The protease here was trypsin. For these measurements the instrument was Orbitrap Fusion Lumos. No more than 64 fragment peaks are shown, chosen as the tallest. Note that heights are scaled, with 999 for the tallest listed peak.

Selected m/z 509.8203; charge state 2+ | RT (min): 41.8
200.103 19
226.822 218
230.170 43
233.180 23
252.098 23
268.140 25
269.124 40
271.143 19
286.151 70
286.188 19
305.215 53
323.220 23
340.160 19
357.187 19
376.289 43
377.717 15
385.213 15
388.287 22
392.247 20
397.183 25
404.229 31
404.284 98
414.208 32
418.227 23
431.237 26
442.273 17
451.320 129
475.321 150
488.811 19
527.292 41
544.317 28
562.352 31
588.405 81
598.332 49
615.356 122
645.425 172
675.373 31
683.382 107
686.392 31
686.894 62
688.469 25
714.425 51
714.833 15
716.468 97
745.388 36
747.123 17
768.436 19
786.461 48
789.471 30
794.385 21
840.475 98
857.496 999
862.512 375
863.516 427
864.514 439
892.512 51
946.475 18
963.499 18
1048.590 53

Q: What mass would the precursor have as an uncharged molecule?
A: 1017.626 Da, i.e. (m/z − 1.00728) × 2.

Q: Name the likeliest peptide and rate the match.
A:
1. [TMTpro]-VALGAQR | confident, 99%

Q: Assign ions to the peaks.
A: 286.15 (y2-NH3), 305.22 (whole tag), 357.19 (y3-NH3), 376.29 (a1), 404.28 (b1), 414.21 (y4-NH3), 431.24 (y4), 475.32 (b2), 527.29 (y5-NH3), 544.32 (y5), 588.41 (b3), 598.33 (y6-NH3), 615.36 (y6), 645.43 (b4), 688.47 (a5), 716.47 (b5)

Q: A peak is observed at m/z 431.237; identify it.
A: What appears at m/z 431.237 is y4, namely the last 4 residues (GAQR), charge 1+.

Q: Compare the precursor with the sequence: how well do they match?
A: The mass error is +0.5 ppm, as the calculated m/z is 509.8201.